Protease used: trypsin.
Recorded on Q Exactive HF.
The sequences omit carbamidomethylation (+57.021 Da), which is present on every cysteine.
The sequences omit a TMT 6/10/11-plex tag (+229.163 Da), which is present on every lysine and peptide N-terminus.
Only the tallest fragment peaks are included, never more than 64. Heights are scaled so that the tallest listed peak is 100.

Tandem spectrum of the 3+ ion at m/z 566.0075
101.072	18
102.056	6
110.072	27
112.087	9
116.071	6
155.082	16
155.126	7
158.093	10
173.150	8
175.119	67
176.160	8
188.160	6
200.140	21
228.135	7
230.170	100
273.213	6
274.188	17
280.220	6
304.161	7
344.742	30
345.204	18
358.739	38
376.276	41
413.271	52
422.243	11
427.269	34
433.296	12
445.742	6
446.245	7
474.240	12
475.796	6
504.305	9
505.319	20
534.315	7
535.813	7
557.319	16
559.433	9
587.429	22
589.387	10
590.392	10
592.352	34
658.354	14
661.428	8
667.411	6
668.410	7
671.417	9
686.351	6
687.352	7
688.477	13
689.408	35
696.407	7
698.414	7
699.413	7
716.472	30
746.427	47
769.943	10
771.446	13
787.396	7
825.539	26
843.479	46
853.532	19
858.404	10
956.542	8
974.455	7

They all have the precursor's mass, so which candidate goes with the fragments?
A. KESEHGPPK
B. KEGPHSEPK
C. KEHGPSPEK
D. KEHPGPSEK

KEHPGPSEK, option D.

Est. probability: 0.99
Labelled peaks:
y1: 376.28
y2: 505.32
y3: 592.35
y4: 689.41
y4²⁺: 345.20
y5: 746.43
y6: 843.48
y6²⁺: 422.24
b1: 587.43
b2: 716.47
b2²⁺: 358.74
b3: 853.53
b3²⁺: 427.27
b4²⁺: 475.80
b5²⁺: 504.31
a1: 559.43
a2: 688.48
a3: 825.54
int PG: 155.08
immonium E: 102.06
immonium H: 110.07
cleaved tag: 230.17